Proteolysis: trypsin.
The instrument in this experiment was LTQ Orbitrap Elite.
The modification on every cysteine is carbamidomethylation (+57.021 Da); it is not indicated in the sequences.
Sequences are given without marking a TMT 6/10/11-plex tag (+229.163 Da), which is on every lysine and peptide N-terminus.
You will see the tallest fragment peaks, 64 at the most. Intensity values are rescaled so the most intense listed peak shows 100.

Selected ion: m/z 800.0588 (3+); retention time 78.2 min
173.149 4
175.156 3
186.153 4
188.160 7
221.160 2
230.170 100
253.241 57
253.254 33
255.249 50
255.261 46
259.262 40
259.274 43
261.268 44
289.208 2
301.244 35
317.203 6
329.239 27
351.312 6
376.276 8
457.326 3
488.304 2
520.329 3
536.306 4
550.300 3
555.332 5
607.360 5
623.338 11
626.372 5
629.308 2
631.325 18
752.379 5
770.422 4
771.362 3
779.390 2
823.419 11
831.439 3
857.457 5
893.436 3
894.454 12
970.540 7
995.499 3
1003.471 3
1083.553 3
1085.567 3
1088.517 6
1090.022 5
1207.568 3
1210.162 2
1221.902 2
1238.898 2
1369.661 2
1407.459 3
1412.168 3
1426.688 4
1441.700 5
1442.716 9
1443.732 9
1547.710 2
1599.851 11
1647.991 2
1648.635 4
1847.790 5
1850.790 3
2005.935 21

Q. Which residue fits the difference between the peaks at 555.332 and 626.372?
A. Observed 71.040, residue mass 71.037, matched to alanine (A).

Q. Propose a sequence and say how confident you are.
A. VPEATRDEM[Oxidation]ETAAESCK (near certain, 99%)

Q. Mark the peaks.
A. 230.170 [whole tag], 301.244 [a1], 329.239 [b1], 2005.935 [y16-CH4SO], 894.454 [y6], 823.419 [y5], 623.338 [y3], 376.276 [y1], 626.372 [b4], 555.332 [b3], 752.379 [y4], 536.306 [y2], 995.499 [y7], 629.308 [b9-NH3^2+]

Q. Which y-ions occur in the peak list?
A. y1, y2, y3, y4, y5, y6 and y7.